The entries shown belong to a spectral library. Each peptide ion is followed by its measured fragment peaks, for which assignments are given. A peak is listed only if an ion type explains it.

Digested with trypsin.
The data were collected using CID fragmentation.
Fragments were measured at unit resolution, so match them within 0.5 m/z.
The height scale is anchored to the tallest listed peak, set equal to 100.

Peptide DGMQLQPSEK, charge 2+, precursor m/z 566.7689
303.97 11 b3
460.06 100 y4
461.05 41 y4 M+1
480.60 47 y8^2
545.08 33 b5
546.06 13 b5 M+1
557.34 49 parent-H2O^2
588.09 28 y5
673.15 56 b6
674.10 11 b6 M+1
829.29 20 y7
830.44 10 y7 M+1
960.29 9 y8
986.33 9 b9
Match confidence: 98%

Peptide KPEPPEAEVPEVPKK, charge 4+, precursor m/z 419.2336
332.90 48 y9^3
339.66 49 b6^2
372.07 15 y3
375.25 38 b7^2
398.97 29 y7^2
452.11 18 b4
463.29 40 y8^2
498.77 100 y9^2
563.47 18 y10^2
652.16 53 b12^2
678.31 11 b6
679.20 6 b6 M+1
Match confidence: 99%